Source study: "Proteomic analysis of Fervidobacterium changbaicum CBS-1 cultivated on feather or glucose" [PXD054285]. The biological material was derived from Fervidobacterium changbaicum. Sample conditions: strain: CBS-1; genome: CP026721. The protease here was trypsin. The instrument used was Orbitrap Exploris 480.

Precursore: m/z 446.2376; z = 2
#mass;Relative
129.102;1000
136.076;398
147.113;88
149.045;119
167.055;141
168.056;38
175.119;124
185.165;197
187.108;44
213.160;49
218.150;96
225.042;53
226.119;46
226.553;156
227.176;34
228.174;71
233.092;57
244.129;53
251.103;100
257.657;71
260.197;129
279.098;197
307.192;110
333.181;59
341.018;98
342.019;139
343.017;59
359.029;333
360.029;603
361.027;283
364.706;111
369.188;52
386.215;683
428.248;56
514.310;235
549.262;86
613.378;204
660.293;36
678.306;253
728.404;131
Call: YDVKPNR (confidence 99%)
Mass error: -0.4 ppm
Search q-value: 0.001
Protein: Type I glutamate--ammonia ligase (glnA, A0ABX5QTI6)
Residues: 138-144
Species: Fervidobacterium changbaicum
Precursor neutral mass: 890.461 Da
Residues the ladder does not order: P5-N6
Fragment assignments:
- imm Y, 136.076
- y1+, 175.119
- a2+, 251.103
- y4++, 257.657
- b2+, 279.098
- y5++, 307.192
- y6++, 364.706
- y3-NH3+, 369.188
- y3+, 386.215
- y4+, 514.310
- y5+, 613.378
- y6+, 728.404